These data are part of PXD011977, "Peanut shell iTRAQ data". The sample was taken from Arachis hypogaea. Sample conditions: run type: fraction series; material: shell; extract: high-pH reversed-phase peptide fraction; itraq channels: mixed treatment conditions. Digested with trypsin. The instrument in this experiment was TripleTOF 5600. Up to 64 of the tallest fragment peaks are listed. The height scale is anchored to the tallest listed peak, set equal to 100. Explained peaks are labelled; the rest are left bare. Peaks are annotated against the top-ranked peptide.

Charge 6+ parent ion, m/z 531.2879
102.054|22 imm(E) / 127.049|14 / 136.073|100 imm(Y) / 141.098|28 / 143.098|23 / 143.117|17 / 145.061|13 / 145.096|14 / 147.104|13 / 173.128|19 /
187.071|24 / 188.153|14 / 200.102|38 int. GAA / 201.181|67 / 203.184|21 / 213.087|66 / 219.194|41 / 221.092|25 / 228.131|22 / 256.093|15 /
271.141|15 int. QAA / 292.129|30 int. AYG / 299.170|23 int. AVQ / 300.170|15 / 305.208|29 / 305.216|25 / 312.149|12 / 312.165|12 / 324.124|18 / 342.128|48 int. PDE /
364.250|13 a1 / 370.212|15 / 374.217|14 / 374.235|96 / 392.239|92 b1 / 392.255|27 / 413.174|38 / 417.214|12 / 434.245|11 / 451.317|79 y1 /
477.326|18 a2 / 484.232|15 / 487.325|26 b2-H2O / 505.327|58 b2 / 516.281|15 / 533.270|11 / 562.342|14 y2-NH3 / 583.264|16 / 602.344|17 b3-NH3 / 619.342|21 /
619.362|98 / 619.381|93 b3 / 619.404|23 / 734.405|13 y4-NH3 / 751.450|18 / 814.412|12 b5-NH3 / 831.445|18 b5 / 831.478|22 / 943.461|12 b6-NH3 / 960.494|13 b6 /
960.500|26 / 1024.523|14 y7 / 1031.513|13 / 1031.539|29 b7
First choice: (itraq8)-SINPDEAVAYGAAVQAAILSGEGDQK(itraq8)
Match probability: 0.80
Close rivals: (itraq8)-SINPDEAVAYGAAVQAAILSGEGNEK(itraq8) (0.10)